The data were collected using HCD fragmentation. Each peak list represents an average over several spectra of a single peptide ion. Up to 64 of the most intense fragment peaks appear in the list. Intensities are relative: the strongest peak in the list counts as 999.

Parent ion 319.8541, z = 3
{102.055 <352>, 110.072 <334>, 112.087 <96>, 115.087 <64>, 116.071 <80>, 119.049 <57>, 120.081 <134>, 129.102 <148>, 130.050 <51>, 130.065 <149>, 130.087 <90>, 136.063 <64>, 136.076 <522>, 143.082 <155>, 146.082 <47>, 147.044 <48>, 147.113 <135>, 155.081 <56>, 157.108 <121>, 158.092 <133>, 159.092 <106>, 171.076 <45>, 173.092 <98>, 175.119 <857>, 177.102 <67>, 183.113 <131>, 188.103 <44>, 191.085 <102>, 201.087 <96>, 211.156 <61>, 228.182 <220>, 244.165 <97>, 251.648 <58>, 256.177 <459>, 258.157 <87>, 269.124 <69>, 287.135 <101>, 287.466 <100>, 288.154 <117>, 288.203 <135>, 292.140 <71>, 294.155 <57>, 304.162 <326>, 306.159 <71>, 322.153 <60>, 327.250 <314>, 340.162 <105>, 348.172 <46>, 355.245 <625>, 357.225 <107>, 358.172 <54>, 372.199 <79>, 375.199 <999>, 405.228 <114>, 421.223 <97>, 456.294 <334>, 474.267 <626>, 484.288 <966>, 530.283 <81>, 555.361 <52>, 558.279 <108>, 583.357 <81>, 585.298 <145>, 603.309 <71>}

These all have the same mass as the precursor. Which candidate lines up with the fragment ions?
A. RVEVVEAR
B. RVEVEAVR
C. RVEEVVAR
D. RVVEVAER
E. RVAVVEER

D, that is, RVVEVAER. Matching the b and y ions to the spectrum gives 7 for A, 4 for B, 2 for C, 10 for D and 3 for E.

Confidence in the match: 99%
Explained peaks: 102.06 = imm E | 112.09 = imm R-NH3 | 120.08 = b(2)-NH3²⁺ | 157.11 = y(1)-H2O | 158.09 = y(1)-NH3 | 173.09 = internal-AE-CO | 175.12 = y(1) | 188.10 = y(3)²⁺ | 201.09 = internal-AE | 228.18 = a(2) | 256.18 = b(2) | 287.14 = y(2)-NH3 | 304.16 = y(2) | 327.25 = a(3) | 355.25 = b(3) | 358.17 = y(3)-NH3 | 375.20 = y(3) | 456.29 = a(4) | 474.27 = y(4) | 484.29 = b(4) | 555.36 = a(5) | 583.36 = b(5) | 585.30 = y(5)-H2O | 603.31 = y(5)